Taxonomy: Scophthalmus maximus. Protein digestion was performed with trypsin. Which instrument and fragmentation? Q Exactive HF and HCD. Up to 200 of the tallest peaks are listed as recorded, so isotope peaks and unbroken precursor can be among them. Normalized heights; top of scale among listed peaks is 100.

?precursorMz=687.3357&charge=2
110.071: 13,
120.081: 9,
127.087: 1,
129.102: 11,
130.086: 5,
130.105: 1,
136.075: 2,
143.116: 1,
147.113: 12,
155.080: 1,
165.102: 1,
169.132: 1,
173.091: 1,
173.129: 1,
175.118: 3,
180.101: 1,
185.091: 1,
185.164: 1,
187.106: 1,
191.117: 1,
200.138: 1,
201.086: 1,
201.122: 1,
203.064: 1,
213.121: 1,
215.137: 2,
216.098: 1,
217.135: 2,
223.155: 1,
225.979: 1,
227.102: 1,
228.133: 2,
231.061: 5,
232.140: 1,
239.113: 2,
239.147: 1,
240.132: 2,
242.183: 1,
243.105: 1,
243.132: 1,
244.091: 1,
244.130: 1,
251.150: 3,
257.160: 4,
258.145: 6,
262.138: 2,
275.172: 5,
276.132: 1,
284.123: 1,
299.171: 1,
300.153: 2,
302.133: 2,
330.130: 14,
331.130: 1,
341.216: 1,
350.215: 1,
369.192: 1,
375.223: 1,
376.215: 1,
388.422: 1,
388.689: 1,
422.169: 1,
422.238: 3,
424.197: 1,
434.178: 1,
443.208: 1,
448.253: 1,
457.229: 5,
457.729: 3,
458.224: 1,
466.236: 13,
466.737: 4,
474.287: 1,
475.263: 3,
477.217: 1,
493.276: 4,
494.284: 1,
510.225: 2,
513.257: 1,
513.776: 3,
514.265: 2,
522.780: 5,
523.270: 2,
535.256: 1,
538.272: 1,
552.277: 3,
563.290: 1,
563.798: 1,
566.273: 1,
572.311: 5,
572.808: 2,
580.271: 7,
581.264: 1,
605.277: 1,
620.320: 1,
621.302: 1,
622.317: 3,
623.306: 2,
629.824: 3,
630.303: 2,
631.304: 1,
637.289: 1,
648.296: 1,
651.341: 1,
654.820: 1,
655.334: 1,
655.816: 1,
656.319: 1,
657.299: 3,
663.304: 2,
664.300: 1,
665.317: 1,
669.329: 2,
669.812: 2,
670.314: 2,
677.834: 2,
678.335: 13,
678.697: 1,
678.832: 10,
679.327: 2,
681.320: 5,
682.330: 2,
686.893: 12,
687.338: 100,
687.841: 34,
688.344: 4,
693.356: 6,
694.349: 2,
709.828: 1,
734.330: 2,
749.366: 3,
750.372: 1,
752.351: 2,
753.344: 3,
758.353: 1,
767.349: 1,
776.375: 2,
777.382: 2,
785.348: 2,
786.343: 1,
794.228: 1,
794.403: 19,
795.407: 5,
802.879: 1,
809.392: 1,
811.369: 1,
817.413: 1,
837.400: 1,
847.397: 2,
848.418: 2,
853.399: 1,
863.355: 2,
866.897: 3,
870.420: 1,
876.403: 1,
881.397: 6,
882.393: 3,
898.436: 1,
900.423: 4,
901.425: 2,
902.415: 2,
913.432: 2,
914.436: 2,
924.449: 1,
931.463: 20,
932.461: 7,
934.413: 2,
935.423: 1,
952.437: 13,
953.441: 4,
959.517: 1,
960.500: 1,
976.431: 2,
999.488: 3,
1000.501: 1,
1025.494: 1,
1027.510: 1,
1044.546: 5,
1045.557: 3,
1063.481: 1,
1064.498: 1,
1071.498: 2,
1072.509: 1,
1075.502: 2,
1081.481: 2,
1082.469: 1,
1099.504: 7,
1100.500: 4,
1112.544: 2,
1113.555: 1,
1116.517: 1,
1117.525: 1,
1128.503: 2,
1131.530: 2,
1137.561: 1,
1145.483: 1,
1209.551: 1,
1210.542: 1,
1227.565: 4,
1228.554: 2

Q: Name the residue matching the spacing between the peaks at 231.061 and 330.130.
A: Observed 99.069, residue mass 99.068, matched to valine (V).

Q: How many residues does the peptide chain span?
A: It contains 12 residues.

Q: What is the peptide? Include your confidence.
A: DDVLHTAEAFQK (confidence 99%)

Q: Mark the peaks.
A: imm(H) (110.071), imm(F) (120.081), y1-H2O (129.102), y1-NH3 (130.086), y1-H2O isotope (130.105), y1 (147.113), int. TA-H2O (155.080), int. TA (173.091), int. AE (201.086), a2 (203.064), int. LH-CO (223.155), b2 (231.061), int. HT (239.113), int. LH (251.150), y2-H2O (257.160), y2-NH3 (258.145), y2 (275.172), int. FQ (276.132), a3 (302.133), b3 (330.130), b3 isotope (331.130), int. VLH (350.215), y3 (422.238), b4 (443.208), y8-H2O 2+ (457.229), y8-H2O 2+ isotope (457.729), y8 2+ (466.236), y8 2+ isotope (466.737), y4-H2O (475.263), y4 (493.276), y9-H2O 2+ (513.776), y9-NH3 2+ (514.265), y9 2+ (522.780), a5 (552.277), y10 2+ (572.311), y10 2+ isotope (572.808), b5 (580.271), b11-H2O 2+ (605.277), y5 (622.317), y11 2+ (629.824), b6-H2O (663.304), p-H2O 2+ (678.335), p-H2O 2+ isotope (678.832), b6 (681.320), p 2+ (687.338), p 2+ isotope (687.841), p 2+ 2nd isotope (688.344), y6 (693.356), b7 (752.351), y7-NH3 (777.382), y7 (794.403), y7 isotope (795.407), a8 (853.399), b8 (881.397), b8 isotope (882.393), y8-NH3 (914.436), y8 (931.463), y8 isotope (932.461), b9 (952.437), b9 isotope (953.441), y9-NH3 (1027.510), y9 (1044.546), y9 isotope (1045.557), b10-H2O (1081.481), b10 (1099.504), b10 isotope (1100.500), b11-H2O (1209.551), b11 (1227.565)

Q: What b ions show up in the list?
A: b2, b3, b4, b5, b6, b7, b8, b9, b10 and b11.

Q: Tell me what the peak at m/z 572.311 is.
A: The ion observed at m/z 572.311 is y10 2+. It represents the last 10 residues (VLHTAEAFQK), charge 2+.